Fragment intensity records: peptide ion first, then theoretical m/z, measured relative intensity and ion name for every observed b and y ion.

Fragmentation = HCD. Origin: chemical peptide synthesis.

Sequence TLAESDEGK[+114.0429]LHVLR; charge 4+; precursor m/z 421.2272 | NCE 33
[1065.616,5] = y8
[936.574,18] = y7
[879.552,7] = y6
[734.381,4] = y12++
[698.863,8] = y11++
[637.414,68] = y5
[634.341,51] = y10++
[590.825,15] = y9++
[533.312,28] = y8++
[524.330,100] = y4
[468.791,53] = y7++
[440.280,23] = y6++
[415.219,8] = b4
[387.271,47] = y3
[319.211,7] = y5++
[293.856,2] = y6+++
[288.203,36] = y2
[286.176,11] = b3
[262.669,10] = y4++
[215.139,41] = b2
[175.119,34] = y1

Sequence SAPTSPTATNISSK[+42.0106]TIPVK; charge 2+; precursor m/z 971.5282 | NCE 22
[1599.822,7] = b16
[1585.880,3] = y15
[1498.848,22] = y14
[1300.747,3] = y12
[1229.710,4] = y11
[1128.662,4] = y10
[1041.521,3] = b11
[1014.619,3] = y9
[901.535,5] = y8
[892.494,100] = y17++
[793.443,5] = y15++
[749.927,12] = y14++
[713.346,2] = b8
[557.366,1] = y5
[456.318,1] = y4
[444.209,5] = b5
[343.234,17] = y3

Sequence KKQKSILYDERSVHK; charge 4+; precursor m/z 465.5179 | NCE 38
[1146.590,2] = y9
[1033.506,4] = y8
[870.443,4] = y7
[755.416,3] = y6
[738.912,1] = b12++
[737.904,1] = y12++
[713.467,1] = b6
[673.857,3] = y11++
[630.341,2] = y10++
[600.383,1] = b5
[577.656,2] = y14+++
[573.799,12] = y9++
[517.257,11] = y8++
[513.351,4] = b4
[470.272,1] = y4
[435.725,3] = y7++
[413.779,2] = b7++
[385.256,8] = b3
[378.212,23] = y6++
[357.237,3] = b6++
[313.690,1] = y5++
[300.695,1] = b5++
[284.172,9] = y2
[257.197,3] = b2
[147.113,20] = y1
[129.102,100] = b2++

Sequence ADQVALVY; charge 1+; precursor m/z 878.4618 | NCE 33
[697.388,10] = b7
[598.320,55] = b6
[485.235,82] = b5
[414.198,79] = b4
[394.234,3] = y3
[315.130,100] = b3
[281.150,12] = y2
[187.071,14] = b2
[182.081,3] = y1

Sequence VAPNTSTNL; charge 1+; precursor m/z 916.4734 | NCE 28
[817.405,5] = y8
[785.379,3] = b8
[746.368,100] = y7
[671.336,3] = b7
[649.315,2] = y6
[570.288,3] = b6
[535.272,5] = y5
[347.193,2] = y3
[246.145,2] = y2

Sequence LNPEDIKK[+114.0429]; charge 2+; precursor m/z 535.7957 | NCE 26
[957.500,1] = y7
[843.457,66] = y6
[746.404,4] = y5
[617.362,6] = y4
[502.335,4] = y3
[479.254,6] = y7++
[422.232,100] = y6++
[389.251,3] = y2
[261.156,2] = y1
[228.134,26] = b2

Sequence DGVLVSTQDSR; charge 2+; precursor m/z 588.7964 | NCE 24
[905.469,49] = y8
[792.385,66] = y7
[693.316,100] = y6
[606.284,13] = y5
[571.309,2] = b6
[505.237,5] = y4
[502.772,2] = y9++
[484.277,20] = b5
[453.238,12] = y8++
[385.208,39] = b4
[377.178,3] = y3
[272.124,67] = b3
[262.151,6] = y2
[175.119,1] = y1
[173.056,3] = b2